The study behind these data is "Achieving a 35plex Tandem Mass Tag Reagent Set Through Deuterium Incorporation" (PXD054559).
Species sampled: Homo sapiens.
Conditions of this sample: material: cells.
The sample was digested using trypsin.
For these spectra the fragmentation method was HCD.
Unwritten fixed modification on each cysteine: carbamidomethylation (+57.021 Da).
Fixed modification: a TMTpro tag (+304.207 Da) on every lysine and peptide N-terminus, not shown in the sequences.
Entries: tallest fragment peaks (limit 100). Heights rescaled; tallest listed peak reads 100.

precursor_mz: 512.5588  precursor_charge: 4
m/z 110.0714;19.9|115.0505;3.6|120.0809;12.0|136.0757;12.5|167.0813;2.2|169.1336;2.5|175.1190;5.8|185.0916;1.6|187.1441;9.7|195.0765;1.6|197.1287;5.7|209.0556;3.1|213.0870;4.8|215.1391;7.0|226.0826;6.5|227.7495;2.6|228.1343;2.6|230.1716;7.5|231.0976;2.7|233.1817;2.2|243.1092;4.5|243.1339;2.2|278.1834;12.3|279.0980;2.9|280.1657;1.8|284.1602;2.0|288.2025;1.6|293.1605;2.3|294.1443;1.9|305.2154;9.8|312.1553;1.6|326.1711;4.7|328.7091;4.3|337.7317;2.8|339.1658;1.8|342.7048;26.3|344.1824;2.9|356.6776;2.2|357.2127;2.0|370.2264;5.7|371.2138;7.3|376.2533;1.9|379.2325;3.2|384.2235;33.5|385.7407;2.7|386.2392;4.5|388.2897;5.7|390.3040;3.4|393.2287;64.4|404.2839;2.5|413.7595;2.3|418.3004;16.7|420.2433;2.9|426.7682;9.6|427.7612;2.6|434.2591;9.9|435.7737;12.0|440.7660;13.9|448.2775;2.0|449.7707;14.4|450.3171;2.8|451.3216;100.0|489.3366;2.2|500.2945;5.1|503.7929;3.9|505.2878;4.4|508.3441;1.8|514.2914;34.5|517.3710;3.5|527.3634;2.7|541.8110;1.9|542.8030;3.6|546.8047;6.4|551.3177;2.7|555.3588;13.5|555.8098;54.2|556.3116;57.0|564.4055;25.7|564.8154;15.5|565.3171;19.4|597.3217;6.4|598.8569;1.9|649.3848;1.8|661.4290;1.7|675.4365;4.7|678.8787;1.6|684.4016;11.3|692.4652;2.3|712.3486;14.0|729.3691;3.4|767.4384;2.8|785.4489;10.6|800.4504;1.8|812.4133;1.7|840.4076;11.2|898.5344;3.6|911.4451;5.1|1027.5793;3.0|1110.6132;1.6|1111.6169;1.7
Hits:
* IHETIETINQLK	99%
Modified residues: only the fixed ones
Molecular formula: C79[13C]14H157N19[15N]4O27
Calculated mass: 2046.1970 Da
Error: +4.4 ppm
Cleavages seen: 10 of 11
Precursor neutral mass: 2046.206 Da
Residues whose order the peaks leave open: I8-N9
Peak assignments: imm H 110.0714, int(TI-CO) 187.1441, int(TI-H2O) 197.1287, int(ET-H2O) 213.0870, int(TI) 215.1391, int(IN) 228.1343, int(ET) 231.0976, int(NQ) 243.1092, int(IE) 243.1339, b2 2+ 278.1834, cleaved tag 305.2154, int(ETI-H2O) 326.1711, b3 2+ 342.7048, int(ETI) 344.1824, b4-H2O 2+ 384.2235, a1 390.3040, b4 2+ 393.2287, b1 418.3004, b5-H2O 2+ 440.7660, b5 2+ 449.7707, y1 451.3216, b6-H2O 2+ 505.2878, b6 2+ 514.2914, a2 527.3634, b2 555.3588, b7-H2O 2+ 555.8098, b7-H2O 2+ 13C 556.3116, y2 564.4055, b7 2+ 564.8154, b7 2+ 13C 565.3171, y3-NH3 675.4365, b3 684.4016, y3 692.4652, b4-H2O 767.4384, b4 785.4489, b5 898.5344, b6 1027.5793, b7-H2O 1110.6132, b7-H2O 13C 1111.6169